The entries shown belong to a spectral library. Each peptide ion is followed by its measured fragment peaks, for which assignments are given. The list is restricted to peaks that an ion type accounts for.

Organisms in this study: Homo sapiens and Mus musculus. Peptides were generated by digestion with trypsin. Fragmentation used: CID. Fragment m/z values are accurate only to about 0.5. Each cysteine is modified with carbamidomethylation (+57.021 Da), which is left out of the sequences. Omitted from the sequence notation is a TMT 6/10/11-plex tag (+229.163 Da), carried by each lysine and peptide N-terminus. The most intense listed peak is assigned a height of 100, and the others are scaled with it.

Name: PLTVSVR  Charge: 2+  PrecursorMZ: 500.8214
158.1:16 y1-NH3
175.1:72 y1
257.2:15 y2-NH3
344.3:18 y3-NH3
412.4:13 a2
440.2:47 b2
460.3:23 y4
491.9:100 parent-H2O^2+
523.4:12 b3-H2O
541.3:67 b3
561.4:40 y5
622.4:16 b4-H2O
640.3:100 b4
674.4:18 y6
709.4:60 b5-H2O
798.4:10 a6
808.5:85 b6-H2O
809.4:16 b6-H2O M+1
826.5:56 b6
Conf.: confident

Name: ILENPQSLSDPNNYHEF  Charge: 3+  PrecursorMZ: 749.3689
432.2:21 y3
460.7:26 y7^2+
606.4:95 b9^2+
618.1:23 y10^2+
655.1:30 b10-H2O^2+
699.4:68 b4
920.4:100 y7
921.4:44 y7 M+1
924.4:24 b6
1035.4:64 y8
1122.3:64 y9
1123.4:43 y9 M+1
Conf.: confident